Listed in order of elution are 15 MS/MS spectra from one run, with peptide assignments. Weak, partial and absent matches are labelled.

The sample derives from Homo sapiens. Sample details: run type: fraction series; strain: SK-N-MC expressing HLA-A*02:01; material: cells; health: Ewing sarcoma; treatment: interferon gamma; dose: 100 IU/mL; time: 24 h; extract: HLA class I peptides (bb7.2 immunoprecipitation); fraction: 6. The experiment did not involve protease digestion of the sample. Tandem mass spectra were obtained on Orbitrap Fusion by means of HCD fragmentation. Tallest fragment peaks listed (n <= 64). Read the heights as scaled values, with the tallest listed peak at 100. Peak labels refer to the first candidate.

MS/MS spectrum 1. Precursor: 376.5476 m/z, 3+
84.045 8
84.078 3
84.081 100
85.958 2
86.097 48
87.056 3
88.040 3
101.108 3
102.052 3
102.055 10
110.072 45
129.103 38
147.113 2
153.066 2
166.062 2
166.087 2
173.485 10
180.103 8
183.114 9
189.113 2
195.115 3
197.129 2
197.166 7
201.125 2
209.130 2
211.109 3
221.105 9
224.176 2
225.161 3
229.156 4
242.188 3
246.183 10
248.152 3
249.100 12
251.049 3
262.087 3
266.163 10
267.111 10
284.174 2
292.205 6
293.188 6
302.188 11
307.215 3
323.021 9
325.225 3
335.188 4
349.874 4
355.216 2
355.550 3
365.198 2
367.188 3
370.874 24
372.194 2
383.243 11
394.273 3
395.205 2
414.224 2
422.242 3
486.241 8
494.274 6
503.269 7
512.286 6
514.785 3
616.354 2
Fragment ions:
  246.183 y2 +KV
  383.243 y3 +H
  512.286 y4 +E
  242.188 b2 +KL
  195.115 b3(2+) +M(+15.99)
  503.269 b4 +N
  616.354 b5 +L
  229.156 y2-NH3
  494.274 y4-H2O
  224.176 b2-H2O
  225.161 b2-NH3
  325.225 b3-CH4SO
  372.194 b3-NH3
  486.241 b4-NH3
  101.108 a1
  355.216 precursor-CH4SO(3+)
  370.874 precursor-NH3(3+)
  395.205 int. EHK
  84.045 immonium E-H2O
  84.081 immonium K-NH3
  86.097 immonium L/I
  87.056 immonium N
  102.055 immonium E
  110.072 immonium H
Possible peptides: {"KLM(+15.99)NLEHKV": 0.99}
Intensity explained: 59%

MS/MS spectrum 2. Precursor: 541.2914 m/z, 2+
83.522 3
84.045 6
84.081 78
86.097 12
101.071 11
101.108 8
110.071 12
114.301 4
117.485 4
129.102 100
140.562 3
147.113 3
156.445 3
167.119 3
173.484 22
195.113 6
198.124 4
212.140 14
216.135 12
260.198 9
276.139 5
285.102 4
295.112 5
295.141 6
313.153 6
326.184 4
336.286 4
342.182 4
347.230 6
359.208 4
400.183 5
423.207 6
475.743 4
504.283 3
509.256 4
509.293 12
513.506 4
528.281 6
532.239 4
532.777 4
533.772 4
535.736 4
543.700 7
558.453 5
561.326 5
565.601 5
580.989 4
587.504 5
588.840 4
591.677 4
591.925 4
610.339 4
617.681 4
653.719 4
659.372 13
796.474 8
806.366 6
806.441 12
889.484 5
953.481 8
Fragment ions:
  260.198 y2 +KL
  347.230 y3 +S
  659.372 y6 +PSQ
  806.441 y7 +F
  953.481 y8 +M(+15.99)
  276.139 b2 +KM(+15.99)
  423.207 b3 +F
  475.743 b8(2+)
  889.484 y8-CH4SO
  212.140 b2-CH4SO
  359.208 b3-CH4SO
  295.141 b5-H2O(2+)
  101.108 a1
  509.293 precursor-CH4SO(2+)
  532.777 precursor-NH3(2+)
  84.045 immonium Q-NH3
  84.081 immonium K-NH3
  86.097 immonium L/I
  101.071 immonium Q
Possible peptides: {"KM(+15.99)FPSQSKL": 0.99}
Intensity explained: 42%

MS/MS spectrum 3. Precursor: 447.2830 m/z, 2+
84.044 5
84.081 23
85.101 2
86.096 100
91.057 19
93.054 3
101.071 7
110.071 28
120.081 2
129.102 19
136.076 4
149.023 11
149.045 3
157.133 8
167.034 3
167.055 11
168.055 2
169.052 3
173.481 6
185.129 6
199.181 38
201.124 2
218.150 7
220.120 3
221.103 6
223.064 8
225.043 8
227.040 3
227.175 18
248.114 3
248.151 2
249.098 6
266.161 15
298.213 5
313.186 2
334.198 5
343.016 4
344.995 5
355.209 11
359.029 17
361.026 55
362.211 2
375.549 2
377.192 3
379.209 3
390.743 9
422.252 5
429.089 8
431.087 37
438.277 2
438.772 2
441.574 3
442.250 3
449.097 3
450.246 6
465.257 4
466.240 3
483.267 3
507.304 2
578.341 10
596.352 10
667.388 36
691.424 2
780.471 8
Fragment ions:
  218.150 y2 +KA
  355.209 y3 +H
  483.267 y4 +Q
  596.352 y5 +L
  667.388 y6 +A
  334.198 y6(2+)
  780.471 y7 +L
  390.743 y7(2+)
  227.175 b2 +LL
  298.213 b3 +A
  201.124 y2-NH3
  465.257 y4-H2O
  466.240 y4-NH3
  199.181 a2
  438.277 precursor-H2O(2+)
  438.772 precursor-NH3(2+)
  157.133 int. LA-CO
  185.129 int. LA
  266.161 int. HK
  313.186 int. ALQ
  379.209 int. LQH
  450.246 int. ALQH
  507.304 int. LQHK
  84.044 immonium Q-NH3
  84.081 immonium K-NH3
  86.096 immonium L/I
  101.071 immonium Q
  110.071 immonium H
Possible peptides: {"LLALQHKA": 0.99}
Intensity explained: 56%

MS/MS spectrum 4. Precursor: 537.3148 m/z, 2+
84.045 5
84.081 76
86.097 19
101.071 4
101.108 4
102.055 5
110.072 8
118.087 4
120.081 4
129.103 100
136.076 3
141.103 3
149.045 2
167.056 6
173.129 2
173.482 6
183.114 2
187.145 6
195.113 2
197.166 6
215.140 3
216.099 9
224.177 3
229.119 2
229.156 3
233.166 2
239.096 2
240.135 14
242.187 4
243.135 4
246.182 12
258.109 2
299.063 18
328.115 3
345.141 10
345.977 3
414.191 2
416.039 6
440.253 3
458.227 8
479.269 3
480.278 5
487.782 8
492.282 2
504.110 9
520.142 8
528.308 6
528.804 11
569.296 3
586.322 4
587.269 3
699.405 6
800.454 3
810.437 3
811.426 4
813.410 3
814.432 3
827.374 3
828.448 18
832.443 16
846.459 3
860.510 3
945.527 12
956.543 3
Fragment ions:
  118.087 y1 +V
  246.182 y2 +K
  832.443 y7
  945.527 y8 +L
  242.187 b2 +KL
  586.322 b5 +SQE
  699.405 b6 +L
  828.448 b7 +E
  956.543 b8 +K
  229.156 y2-NH3
  814.432 y7-H2O
  224.177 b2-H2O
  440.253 b4-NH3
  569.296 b5-NH3
  810.437 b7-H2O
  811.426 b7-NH3
  101.108 a1
  800.454 a7
  528.308 precursor-H2O(2+)
  528.804 precursor-NH3(2+)
  345.141 int. SQE
  458.227 int. LSQE
  84.045 immonium E-H2O
  84.081 immonium K-NH3
  86.097 immonium L/I
  101.071 immonium Q
  102.055 immonium E
Possible peptides: {"KLSQELEKV": 0.99}
Intensity explained: 48%

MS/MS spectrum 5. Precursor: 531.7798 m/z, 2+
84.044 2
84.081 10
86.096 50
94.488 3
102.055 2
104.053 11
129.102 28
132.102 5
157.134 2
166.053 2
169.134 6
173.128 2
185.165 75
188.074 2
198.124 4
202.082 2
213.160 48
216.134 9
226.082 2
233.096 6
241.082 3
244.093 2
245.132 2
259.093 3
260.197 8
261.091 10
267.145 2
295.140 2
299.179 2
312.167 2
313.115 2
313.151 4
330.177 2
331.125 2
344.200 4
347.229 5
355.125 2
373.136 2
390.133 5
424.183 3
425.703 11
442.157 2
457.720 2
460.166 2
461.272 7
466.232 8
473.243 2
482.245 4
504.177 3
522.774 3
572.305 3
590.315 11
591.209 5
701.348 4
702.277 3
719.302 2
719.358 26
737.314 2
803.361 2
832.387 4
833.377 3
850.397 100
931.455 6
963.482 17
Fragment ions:
  132.102 y1 +L
  260.197 y2 +K
  347.229 y3 +S
  461.272 y4 +N
  590.315 y5 +E
  719.358 y6 +E
  850.397 y7 +M
  425.703 y7(2+)
  963.482 y8 +L
  482.245 y8(2+)
  213.160 b2 +VL
  344.200 b3 +M
  473.243 b4 +E
  803.361 b7 +ENS
  931.455 b8 +K
  466.232 b8(2+)
  572.305 y5-H2O
  701.348 y6-H2O
  832.387 y7-H2O
  833.377 y7-NH3
  457.720 b8-NH3(2+)
  185.165 a2
  522.774 precursor-H2O(2+)
  198.124 int. SK-H2O
  202.082 int. NS
  216.134 int. SK
  226.082 int. EN-H2O
  233.096 int. ME-CO
  241.082 int. EE-H2O
  244.093 int. EN
  245.132 int. LM
  259.093 int. EE
  261.091 int. ME
  312.167 int. NSK-H2O
  313.115 int. ENS-H2O
  330.177 int. NSK
  331.125 int. ENS
  355.125 int. EEN-H2O
  373.136 int. EEN
  390.133 int. MEE
  460.166 int. EENS
  504.177 int. MEEN
  84.044 immonium E-H2O
  84.081 immonium K-NH3
  86.096 immonium L/I
  102.055 immonium E
  104.053 immonium M
Possible peptides: {"VLMEENSKL": 0.99}
Intensity explained: 87%

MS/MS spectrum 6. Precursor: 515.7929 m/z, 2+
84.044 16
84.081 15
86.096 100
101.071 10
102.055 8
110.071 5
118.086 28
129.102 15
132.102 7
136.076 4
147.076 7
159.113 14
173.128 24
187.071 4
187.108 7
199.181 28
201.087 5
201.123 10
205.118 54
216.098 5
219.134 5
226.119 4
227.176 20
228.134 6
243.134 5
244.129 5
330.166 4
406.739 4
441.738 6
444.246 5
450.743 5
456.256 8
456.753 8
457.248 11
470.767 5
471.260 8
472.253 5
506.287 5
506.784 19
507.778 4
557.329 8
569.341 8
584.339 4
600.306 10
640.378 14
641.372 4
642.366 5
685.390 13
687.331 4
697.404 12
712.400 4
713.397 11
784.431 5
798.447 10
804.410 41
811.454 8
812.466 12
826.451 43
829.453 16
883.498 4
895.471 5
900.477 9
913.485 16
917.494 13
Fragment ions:
  118.086 y1 +V
  205.118 y2 +S
  804.410 y7
  917.494 y8 +L
  227.176 b2 +IL
  584.339 b5 +DKN
  457.248 b8(2+) +LES
  187.108 y2-H2O
  199.181 a2
  506.784 precursor-H2O(2+)
  228.134 int. NL
  243.134 int. LE
  244.129 int. DK
  330.166 int. LES
  84.044 immonium E-H2O
  84.081 immonium K-NH3
  86.096 immonium L/I
  102.055 immonium E
Possible peptides: {"ILDKNLESV": 0.55, "LLDEKVQSV": 0.45}
The fragments do not clearly separate these candidates.
Likely co-fragmented peptide: KISDIQSQL (2+), giving y1 132.102, b4 444.246, b5 557.329, b6 685.390, b8 900.477

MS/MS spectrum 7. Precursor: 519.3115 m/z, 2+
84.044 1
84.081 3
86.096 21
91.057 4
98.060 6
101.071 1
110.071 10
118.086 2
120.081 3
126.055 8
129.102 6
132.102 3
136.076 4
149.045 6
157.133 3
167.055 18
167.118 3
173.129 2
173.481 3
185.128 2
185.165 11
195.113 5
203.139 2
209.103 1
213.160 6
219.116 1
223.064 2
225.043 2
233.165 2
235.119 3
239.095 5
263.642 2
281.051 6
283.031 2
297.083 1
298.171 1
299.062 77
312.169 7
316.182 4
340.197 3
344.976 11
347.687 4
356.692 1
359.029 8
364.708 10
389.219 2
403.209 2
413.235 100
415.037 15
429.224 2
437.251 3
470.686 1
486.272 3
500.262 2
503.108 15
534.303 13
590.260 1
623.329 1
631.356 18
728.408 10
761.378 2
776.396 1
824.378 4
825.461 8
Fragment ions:
  132.102 y1 +L
  203.139 y2 +A
  340.197 y3 +H
  437.251 y4 +P
  534.303 y5 +P
  631.356 y6 +P
  316.182 y6(2+)
  728.408 y7 +P
  364.708 y7(2+)
  825.461 y8 +P
  413.235 y8(2+)
  213.160 b2 +VL
  185.128 y2-H2O
  185.165 a2
  167.118 int. PP-CO
  195.113 int. PP
  209.103 int. HA
  235.119 int. PH
  389.219 int. PPPP
  403.209 int. PPHA
  429.224 int. PPPH
  486.272 int. PPPPP
  500.262 int. PPPHA
  623.329 int. PPPPPH
  86.096 immonium L/I
  110.071 immonium H
Possible peptides: {"VLPPPPPHAL": 0.99}
Intensity explained: 50%

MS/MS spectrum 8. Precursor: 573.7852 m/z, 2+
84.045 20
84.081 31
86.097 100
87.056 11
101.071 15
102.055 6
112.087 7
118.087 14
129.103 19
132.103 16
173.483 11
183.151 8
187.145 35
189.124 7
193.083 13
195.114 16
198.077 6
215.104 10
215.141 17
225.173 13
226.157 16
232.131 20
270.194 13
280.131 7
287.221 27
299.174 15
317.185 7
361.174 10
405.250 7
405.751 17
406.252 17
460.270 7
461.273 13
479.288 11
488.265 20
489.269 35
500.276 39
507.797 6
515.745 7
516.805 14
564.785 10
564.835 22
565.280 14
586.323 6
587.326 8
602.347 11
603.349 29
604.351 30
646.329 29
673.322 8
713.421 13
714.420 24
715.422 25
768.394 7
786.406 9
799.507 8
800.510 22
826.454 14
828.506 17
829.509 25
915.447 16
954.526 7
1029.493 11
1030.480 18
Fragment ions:
  118.087 y1 +V
  232.131 y2 +N
  361.174 y3 +E
  215.141 b2 +TL
  673.322 b6
  786.406 b7 +L
  915.447 b8 +E
  1029.493 b9 +N
  215.104 y2-NH3
  768.394 b7-H2O
  187.145 a2
  564.785 precursor-H2O(2+)
  565.280 precursor-NH3(2+)
  84.045 immonium E-H2O
  86.097 immonium L/I
  87.056 immonium N
  101.071 immonium Q
  102.055 immonium E
Possible peptides: {"TLNDQTLENV": 0.99}
Intensity explained: 31%

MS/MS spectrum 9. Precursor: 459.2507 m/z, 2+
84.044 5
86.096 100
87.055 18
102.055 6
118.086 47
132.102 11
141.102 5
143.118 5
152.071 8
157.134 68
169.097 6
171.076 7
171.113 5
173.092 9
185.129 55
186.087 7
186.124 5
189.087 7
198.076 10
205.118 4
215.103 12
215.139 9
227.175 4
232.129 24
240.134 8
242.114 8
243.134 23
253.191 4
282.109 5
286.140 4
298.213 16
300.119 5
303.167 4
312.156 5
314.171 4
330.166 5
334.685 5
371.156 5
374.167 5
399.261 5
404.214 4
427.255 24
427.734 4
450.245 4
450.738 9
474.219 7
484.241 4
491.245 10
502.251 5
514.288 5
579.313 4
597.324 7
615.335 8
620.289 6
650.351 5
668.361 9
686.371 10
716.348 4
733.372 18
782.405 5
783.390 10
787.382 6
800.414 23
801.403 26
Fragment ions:
  118.086 y1 +V
  232.129 y2 +N
  303.167 y3 +A
  404.214 y4 +T
  491.245 y5 +S
  620.289 y6 +E
  733.372 y7 +L
  185.129 b2 +AL
  298.213 b3 +L
  427.255 b4 +E
  514.288 b5 +S
  615.335 b6 +T
  686.371 b7 +A
  800.414 b8 +N
  215.103 y2-NH3
  286.140 y3-NH3
  474.219 y5-NH3
  716.348 y7-NH3
  597.324 b6-H2O
  668.361 b7-H2O
  782.405 b8-H2O
  783.390 b8-NH3
  157.134 a2
  399.261 a4
  450.245 precursor-H2O(2+)
  450.738 precursor-NH3(2+)
  171.076 int. ST-H2O
  173.092 int. TA
  186.087 int. AN
  189.087 int. ST
  215.139 int. LE-CO
  227.175 int. LL
  243.134 int. LE
  312.156 int. LES-H2O
  330.166 int. LES
  374.167 int. STAN
  84.044 immonium E-H2O
  86.096 immonium L/I
  87.055 immonium N
  102.055 immonium E
Possible peptides: {"ALLESTANV": 0.99}
Intensity explained: 80%

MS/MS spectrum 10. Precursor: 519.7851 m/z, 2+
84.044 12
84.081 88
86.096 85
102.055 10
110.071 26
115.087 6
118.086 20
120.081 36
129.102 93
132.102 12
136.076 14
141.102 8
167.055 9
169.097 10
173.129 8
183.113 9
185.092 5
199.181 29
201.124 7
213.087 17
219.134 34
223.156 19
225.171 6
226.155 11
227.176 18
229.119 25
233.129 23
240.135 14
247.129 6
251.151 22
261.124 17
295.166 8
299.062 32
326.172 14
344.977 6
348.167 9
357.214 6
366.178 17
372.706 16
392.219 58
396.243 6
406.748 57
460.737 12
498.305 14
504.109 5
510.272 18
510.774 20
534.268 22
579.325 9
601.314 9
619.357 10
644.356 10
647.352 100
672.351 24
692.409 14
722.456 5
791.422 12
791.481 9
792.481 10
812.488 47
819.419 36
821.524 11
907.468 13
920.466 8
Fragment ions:
  132.102 y1 +I
  295.166 y2 +Y
  392.219 y3 +P
  251.151 b2 +HI
  366.178 b3 +D
  534.268 b5 +PA
  647.352 b6 +L
  372.706 b7(2+) +P
  907.468 b8 +Y
  348.167 b3-H2O
  223.156 a2
  619.357 a6
  326.172 int. IDP
  86.096 immonium L/I
  110.071 immonium H
  136.076 immonium Y
Possible peptides: {"HIDPALPYI": 0.99}
Intensity explained: 33%

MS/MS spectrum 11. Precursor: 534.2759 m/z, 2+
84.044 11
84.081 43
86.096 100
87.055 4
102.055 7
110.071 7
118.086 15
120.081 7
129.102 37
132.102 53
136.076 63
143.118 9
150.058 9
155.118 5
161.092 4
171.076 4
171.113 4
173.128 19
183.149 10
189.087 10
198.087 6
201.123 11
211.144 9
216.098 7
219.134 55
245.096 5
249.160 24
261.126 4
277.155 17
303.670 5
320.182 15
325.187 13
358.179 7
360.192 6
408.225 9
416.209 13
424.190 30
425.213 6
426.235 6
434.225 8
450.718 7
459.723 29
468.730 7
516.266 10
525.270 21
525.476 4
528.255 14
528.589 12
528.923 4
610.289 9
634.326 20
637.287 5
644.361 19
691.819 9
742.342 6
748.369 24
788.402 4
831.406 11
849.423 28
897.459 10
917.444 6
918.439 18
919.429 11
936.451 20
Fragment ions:
  132.102 y1 +I
  219.134 y2 +S
  320.182 y3 +T
  434.225 y4 +N
  644.361 y6 +PL
  277.155 b2 +YL
  424.190 b3 +M(+15.99)
  634.326 b5 +PL
  748.369 b6 +N
  849.423 b7 +T
  936.451 b8 +S
  201.123 y2-H2O
  360.192 b3-CH4SO
  831.406 b7-H2O
  918.439 b8-H2O
  919.429 b8-NH3
  249.160 a2
  525.270 precursor-H2O(2+)
  161.092 int. TS-CO
  171.076 int. TS-H2O
  183.149 int. PL-CO
  189.087 int. TS
  198.087 int. NT-H2O
  211.144 int. PL
  216.098 int. NT
  245.096 int. M(+15.99)P
  261.126 int. LM(+15.99)
  325.187 int. PLN
  358.179 int. LM(+15.99)P
  426.235 int. PLNT
  86.096 immonium L/I
  87.055 immonium N
  136.076 immonium Y
Possible peptides: {"YLM(+15.99)PLNTSI": 0.99}
Intensity explained: 65%

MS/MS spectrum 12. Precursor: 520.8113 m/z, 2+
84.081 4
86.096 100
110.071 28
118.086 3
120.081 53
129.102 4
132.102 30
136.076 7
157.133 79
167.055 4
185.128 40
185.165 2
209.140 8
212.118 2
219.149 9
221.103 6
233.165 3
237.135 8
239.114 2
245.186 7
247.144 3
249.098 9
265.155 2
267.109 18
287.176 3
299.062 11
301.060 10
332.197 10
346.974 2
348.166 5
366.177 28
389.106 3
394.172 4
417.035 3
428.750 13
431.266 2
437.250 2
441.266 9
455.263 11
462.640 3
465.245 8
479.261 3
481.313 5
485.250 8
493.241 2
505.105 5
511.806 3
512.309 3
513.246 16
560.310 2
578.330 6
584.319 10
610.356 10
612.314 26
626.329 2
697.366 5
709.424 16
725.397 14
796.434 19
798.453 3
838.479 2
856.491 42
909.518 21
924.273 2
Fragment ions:
  132.102 y1 +L
  245.186 y2 +L
  481.313 y4 +HV
  610.356 y5 +E
  709.424 y6 +V
  856.491 y7 +F
  428.750 y7(2+)
  185.128 b2 +AL
  332.197 b3 +F
  431.266 b4 +V
  560.310 b5 +E
  697.366 b6 +H
  796.434 b7 +V
  909.518 b8 +L
  455.263 b8(2+)
  838.479 y7-H2O
  157.133 a2
  511.806 precursor-H2O(2+)
  209.140 int. HV-CO
  219.149 int. FV-CO
  237.135 int. HV
  239.114 int. EH-CO
  247.144 int. FV
  249.098 int. EH-H2O
  267.109 int. EH
  348.166 int. VEH-H2O
  366.177 int. VEH
  465.245 int. VEHV
  479.261 int. EHVL
  513.246 int. FVEH
  86.096 immonium L/I
  110.071 immonium H
  120.081 immonium F
  512.309 precursor-H2O(2+)+i
Possible peptides: {"ALFVEHVLL": 0.99}
Intensity explained: 79%

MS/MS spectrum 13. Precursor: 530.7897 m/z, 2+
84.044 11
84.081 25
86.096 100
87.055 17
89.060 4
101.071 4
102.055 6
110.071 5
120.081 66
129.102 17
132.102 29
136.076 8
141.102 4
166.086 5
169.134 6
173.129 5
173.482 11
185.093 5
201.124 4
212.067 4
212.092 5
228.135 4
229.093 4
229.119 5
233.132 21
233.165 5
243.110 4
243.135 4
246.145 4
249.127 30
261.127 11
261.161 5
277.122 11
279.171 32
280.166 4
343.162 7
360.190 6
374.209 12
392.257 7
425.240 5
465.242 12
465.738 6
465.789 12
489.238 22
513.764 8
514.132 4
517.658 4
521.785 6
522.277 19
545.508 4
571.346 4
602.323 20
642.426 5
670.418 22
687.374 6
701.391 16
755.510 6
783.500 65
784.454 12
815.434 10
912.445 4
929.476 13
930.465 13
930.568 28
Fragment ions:
  132.102 y1 +L
  246.145 y2 +N
  360.190 y3 +N
  687.374 y6 +DIV
  261.127 b2 +M(+15.99)I
  374.209 b3 +L
  489.238 b4 +D
  602.323 b5 +I
  701.391 b6 +V
  815.434 b7 +N
  929.476 b8 +N
  228.135 y2-H2O
  229.119 y2-NH3
  343.162 y3-NH3
  425.240 b4-CH4SO
  912.445 b8-NH3
  233.132 a2
  521.785 precursor-H2O(2+)
  522.277 precursor-NH3(2+)
  86.096 immonium L/I
  87.055 immonium N
Possible peptides: {"M(+15.99)ILDIVNNL": 0.99}
Intensity explained: 40%

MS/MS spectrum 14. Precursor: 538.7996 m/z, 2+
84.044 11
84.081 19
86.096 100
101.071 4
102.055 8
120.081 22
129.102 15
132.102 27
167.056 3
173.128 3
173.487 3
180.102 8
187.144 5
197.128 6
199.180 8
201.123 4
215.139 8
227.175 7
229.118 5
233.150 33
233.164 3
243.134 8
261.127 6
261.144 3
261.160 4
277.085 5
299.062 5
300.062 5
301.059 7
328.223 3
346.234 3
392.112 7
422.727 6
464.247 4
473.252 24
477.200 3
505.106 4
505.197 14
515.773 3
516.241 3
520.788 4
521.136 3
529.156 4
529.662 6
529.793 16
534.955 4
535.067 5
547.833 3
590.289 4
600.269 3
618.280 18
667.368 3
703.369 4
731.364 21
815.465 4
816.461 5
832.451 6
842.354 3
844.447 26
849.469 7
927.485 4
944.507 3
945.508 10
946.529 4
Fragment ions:
  132.102 y1 +L
  233.150 y2 +T
  346.234 y3 +L
  261.127 b2 +IM(+15.99)
  505.197 b4 +ED
  618.280 b5 +I
  731.364 b6 +I
  844.447 b7 +L
  215.139 y2-H2O
  328.223 y3-H2O
  197.128 b2-CH4SO
  600.269 b5-H2O
  667.368 b6-CH4SO
  927.485 b8-H2O
  477.200 a4
  590.289 a5
  703.369 a6
  529.793 precursor-H2O(2+)
  199.180 int. II-CO
  201.123 int. DI-CO
  227.175 int. II
  229.118 int. DI
  277.085 int. M(+15.99)E
  392.112 int. M(+15.99)ED
  84.044 immonium E-H2O
  86.096 immonium L/I
  102.055 immonium E
Possible peptides: {"IM(+15.99)EDIILTL": 0.99}
Intensity explained: 61%

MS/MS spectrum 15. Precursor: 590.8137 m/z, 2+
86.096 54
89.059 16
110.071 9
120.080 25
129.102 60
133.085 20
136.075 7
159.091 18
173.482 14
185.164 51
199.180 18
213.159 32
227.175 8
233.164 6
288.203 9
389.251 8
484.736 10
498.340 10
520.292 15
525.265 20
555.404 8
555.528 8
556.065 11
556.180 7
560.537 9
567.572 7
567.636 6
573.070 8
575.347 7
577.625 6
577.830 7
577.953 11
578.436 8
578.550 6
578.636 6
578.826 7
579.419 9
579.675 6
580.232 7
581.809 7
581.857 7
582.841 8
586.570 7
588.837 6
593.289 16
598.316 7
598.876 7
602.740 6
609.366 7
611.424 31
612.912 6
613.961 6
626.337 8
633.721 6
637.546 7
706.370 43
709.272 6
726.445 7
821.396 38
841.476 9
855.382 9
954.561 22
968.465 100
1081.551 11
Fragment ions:
  288.203 y2 +RI
  389.251 y3 +T
  520.292 y4 +M
  706.370 y5 +W
  821.396 y6 +D
  968.465 y7 +F
  484.736 y7(2+)
  1081.551 y8 +L
  213.159 b2 +VL
  525.265 b8(2+)
  185.164 a2
  581.809 precursor-H2O(2+)
  86.096 immonium L/I
  120.080 immonium F
  159.091 immonium W
Possible peptides: {"VLFDWMTRI": 0.99}
Intensity explained: 47%